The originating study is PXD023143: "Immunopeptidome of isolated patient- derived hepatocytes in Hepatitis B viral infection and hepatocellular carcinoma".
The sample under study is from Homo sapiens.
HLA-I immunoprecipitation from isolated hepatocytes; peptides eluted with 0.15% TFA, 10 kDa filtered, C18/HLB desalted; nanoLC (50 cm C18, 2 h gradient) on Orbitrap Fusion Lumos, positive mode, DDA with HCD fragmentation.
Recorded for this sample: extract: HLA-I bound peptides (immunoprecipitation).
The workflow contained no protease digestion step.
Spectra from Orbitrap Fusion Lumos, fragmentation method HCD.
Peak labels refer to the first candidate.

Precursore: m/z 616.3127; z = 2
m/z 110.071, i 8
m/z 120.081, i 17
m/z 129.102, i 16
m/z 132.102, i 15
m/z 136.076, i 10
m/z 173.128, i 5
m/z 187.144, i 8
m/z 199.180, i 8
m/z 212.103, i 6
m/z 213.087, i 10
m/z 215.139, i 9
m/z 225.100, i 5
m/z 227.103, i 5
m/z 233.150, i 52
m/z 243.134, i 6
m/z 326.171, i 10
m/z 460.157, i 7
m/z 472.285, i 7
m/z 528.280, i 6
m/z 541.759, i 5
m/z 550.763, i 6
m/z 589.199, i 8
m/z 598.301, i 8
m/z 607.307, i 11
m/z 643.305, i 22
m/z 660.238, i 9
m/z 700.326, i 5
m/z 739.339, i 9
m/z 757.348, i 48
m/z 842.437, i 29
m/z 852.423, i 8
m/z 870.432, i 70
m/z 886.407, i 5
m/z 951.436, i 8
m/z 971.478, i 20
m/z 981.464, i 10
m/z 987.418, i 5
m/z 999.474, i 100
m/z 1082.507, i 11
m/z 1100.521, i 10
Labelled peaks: 132.10 is y1 +L, 233.15 is y2 +T, 528.28 is b4, 643.31 is b5 +D, 700.33 is b6 +G, 757.35 is b7 +G, 870.43 is b8 +L, 999.47 is b9 +E, 1100.52 is b10 +T, 550.76 is b10^2, 215.14 is y2-H2O, 739.34 is b7-H2O, 852.42 is b8-H2O, 981.46 is b9-H2O, 1082.51 is b10-H2O, 541.76 is b10-H2O^2, 842.44 is a8, 971.48 is a9, 607.31 is precursor-H2O^2, 243.13 is internal EI
Possible peptides: {"EREIDGGLETL": 0.99}
Modifications: none; Molecular formula: C51H86N14O21; Theoretical neutral mass: 1230.6092 Da; Precursor mass error: +1.3 ppm; Share of listed intensity explained: 73%; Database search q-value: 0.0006; Observed mass: 1230.611 Da; Stretches of unproven order: E1-I4